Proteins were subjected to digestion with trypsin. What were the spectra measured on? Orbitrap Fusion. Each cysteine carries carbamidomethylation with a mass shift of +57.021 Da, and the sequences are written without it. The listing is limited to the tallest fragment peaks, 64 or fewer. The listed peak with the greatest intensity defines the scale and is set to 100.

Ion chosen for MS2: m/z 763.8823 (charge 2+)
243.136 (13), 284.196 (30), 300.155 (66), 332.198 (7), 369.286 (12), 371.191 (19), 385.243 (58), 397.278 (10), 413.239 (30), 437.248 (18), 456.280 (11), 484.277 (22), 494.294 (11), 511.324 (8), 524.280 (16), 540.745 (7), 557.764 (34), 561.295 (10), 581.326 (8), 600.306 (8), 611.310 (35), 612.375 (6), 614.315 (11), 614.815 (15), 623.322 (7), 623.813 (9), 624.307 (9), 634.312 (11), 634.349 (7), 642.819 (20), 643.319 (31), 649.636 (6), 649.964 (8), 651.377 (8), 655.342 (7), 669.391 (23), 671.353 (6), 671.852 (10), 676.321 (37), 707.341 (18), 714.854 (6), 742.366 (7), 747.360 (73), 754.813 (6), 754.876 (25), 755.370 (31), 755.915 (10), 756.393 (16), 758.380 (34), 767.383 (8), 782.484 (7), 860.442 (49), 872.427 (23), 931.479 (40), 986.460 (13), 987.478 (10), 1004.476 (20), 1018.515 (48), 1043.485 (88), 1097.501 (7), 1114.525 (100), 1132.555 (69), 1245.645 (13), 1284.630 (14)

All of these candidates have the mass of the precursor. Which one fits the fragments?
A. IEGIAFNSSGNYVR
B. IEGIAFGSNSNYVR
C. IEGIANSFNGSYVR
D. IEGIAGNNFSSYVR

The answer is D, IEGIAGNNFSSYVR. Matched b and y ions: 12 for A, 12 for B, 13 for C and 18 for D.

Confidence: 0.99
Ion assignments: {"y3+": 437.248, "y4+": 524.280, "y5+": 611.310, "y6+": 758.380, "y7+": 872.427, "y8+": 986.460, "y9+": 1043.485, "y10+": 1114.525, "y10++": 557.764, "y11++": 614.315, "y12+": 1284.630, "y12++": 642.819, "y13++": 707.341, "b2+": 243.136, "b3+": 300.155, "b4+": 413.239, "b5+": 484.277, "b7+": 655.342, "y10-NH3+": 1097.501, "y12-NH3++": 634.312, "a4+": 385.243, "a5+": 456.280, "precursor-H2O++": 754.876, "precursor-NH3++": 755.370, "int EGIA": 371.191, "y11++ isotope": 614.815, "y12++ isotope": 643.319}